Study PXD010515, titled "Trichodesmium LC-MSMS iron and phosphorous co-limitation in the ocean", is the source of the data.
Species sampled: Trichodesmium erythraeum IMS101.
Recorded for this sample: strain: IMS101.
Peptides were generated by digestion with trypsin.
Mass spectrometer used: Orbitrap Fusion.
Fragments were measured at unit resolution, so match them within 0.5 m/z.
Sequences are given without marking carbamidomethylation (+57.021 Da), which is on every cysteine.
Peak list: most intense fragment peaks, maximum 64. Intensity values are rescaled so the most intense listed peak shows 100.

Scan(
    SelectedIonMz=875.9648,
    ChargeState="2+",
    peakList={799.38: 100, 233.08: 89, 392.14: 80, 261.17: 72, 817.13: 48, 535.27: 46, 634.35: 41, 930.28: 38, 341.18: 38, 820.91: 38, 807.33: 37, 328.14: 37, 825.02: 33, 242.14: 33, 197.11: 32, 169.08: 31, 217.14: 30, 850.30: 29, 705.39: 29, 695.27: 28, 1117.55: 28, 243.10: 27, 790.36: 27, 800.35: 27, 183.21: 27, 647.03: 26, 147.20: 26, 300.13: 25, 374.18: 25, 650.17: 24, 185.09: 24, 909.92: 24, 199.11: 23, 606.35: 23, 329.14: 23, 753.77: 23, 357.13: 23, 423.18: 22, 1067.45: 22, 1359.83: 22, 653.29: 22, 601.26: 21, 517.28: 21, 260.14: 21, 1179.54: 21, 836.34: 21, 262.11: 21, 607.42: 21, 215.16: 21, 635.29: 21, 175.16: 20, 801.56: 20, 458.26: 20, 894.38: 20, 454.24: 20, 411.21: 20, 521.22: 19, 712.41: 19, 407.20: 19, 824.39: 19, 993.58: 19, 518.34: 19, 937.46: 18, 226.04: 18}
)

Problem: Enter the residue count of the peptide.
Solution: Residues: 15.

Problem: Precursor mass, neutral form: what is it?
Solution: 1749.915 Da [(m/z − 1.00728) × 2].

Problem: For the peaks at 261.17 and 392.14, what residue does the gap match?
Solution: The difference is 130.97, which corresponds to methionine (M), residue mass 131.04.

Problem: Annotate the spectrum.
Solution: 147.20 -> y1 | 407.20 -> y3 | 535.27 -> y4 | 634.35 -> y5 | 705.39 -> y6 | 1359.83 -> y12 | 261.17 -> b2 | 392.14 -> b3 | 517.28 -> y4-H2O | 374.18 -> b3-H2O | 233.08 -> a2 | 606.35 -> a5 | 1117.55 -> b10 or y10 | 635.29 -> y5 iso1

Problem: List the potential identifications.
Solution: M(+15.99)LMLENQGLAVQLFK
Estimated confidence: 0.90
Other possibilities: MLM(+15.99)LENQGLAVQLFK (prob. 0.05)
These differ only in where the modification sits.

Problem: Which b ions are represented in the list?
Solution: b2 and b3.

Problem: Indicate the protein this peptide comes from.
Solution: Uncharacterized protein (Tery_1090, Q116W8), residues 369 to 383.

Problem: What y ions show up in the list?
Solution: y1, y3, y4, y5, y6 and y12.